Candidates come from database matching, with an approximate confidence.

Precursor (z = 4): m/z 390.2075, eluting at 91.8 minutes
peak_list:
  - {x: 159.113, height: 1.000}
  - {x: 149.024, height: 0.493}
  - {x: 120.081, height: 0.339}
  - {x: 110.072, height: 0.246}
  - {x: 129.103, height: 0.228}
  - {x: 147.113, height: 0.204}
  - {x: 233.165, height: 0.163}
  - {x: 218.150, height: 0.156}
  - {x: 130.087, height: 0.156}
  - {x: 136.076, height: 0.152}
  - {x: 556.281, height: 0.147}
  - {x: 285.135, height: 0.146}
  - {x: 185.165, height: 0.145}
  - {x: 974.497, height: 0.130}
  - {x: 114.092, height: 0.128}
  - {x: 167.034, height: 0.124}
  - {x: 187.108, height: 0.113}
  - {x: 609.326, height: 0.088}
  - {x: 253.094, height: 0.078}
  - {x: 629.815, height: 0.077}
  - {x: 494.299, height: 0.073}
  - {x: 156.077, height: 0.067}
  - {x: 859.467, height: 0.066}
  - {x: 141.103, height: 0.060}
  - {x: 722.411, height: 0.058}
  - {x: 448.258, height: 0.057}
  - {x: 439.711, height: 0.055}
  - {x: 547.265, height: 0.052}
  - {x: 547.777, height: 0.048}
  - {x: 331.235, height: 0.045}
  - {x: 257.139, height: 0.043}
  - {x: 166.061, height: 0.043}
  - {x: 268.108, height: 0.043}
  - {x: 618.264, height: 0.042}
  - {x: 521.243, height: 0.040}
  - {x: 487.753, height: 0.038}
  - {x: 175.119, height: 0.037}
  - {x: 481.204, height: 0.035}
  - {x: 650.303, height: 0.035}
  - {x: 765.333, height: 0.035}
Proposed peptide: SVIFHN[Deamidated]HLDYLAK (very high)
PTMs: deamidation on N6; Elemental formula: C73H108N18O20; Mass error: +1.4 ppm; From protein: WD repeat and HMG-box DNA-binding protein 1 (WDHD1, O75717); Order not shown by the fragments: S1-V2
Labelled peaks: {"y(1)": 147.113, "y(2)": 218.150, "y(3)": 331.235, "y(4)": 494.299, "y(5)": 609.326, "y(6)": 722.411, "y(7)": 859.467, "y(8)": 974.497, "y(8)(2+)": 487.753, "y(9)(2+)": 556.281, "y(10)(2+)": 629.815, "b(2)": 187.108, "y(1)-H2O": 129.103, "y(1)-NH3": 130.087, "a(2)": 159.113, "internal HN[Deamidated]": 253.094, "internal FH-CO": 257.139, "internal FH": 285.135, "internal N[Deamidated]HLD": 481.204, "imm H": 110.072, "imm F": 120.081, "imm Y": 136.076}

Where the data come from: Sample species: Homo sapiens. Sample details: strain: MCF7; material: cell line. Digestion of the proteins employed trypsin. Note that fragmentation was by HCD.